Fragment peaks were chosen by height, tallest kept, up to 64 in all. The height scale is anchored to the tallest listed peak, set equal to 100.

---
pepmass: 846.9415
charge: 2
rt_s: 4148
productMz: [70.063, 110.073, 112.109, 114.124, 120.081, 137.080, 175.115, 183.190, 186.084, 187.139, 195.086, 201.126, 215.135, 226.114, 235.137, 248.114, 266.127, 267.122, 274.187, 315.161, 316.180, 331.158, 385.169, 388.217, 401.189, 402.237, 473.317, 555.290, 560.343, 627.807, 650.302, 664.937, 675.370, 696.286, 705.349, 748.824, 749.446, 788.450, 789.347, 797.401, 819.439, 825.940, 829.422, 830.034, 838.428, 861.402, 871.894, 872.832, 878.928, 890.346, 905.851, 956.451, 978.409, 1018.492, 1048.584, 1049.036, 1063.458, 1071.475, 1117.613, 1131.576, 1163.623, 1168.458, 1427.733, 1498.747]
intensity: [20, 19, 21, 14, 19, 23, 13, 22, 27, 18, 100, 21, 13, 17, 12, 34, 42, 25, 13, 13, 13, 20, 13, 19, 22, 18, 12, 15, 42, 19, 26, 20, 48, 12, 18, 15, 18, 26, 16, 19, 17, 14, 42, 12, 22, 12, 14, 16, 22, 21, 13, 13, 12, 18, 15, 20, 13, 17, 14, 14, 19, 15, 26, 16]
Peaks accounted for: y4 (473.317); y5 +S (560.343); y6 +D (675.370); y7 +I (788.450); y9 +LF (1048.584); y10 +S[+27.9949] (1163.623); y12 +YT (1427.733); b2 +GH (195.086); b3 +A (266.127); b9 (1018.492); b3-H2O (248.114); prec-NH3++ (838.428); immonium H (110.073); immonium F (120.081)
ID: GHAYTS[+27.9949]LFIDSQVVK
Estimated probability: 0.85
Other contenders: n/a
PTMs: formylation on S6 | Molecular formula: C77H117N19O24 | Bonds covered: 8 of 14 | From protein: Nitrous-oxide reductase (nosZ, I3R9L6) | Position in protein: 422-436 | Taxon: Haloferax mediterranei | Order taken from the database: G1-H2, Y4-T5, L7-F8, Q12-K15

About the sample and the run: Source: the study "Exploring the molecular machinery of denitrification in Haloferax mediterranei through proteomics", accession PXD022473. Species sampled: Haloferax mediterranei ATCC 33500. Experimental condition: strain: R-4 (ATCC 33500); material: membrane fraction (detergent micelles); genotype: wild type; treatment: anaerobic with 50 mM nitrate (denitrifying); time: 6 days anaerobic incubation; medium: 20% salt water with 0.5% yeast extract; extract: Triton X-100 solubilised membrane proteins; method: reversed-phase peptide LC, positive ESI QTOF, Auto MS/MS. Proteolysis was carried out with trypsin. Peptides were fragmented with CID.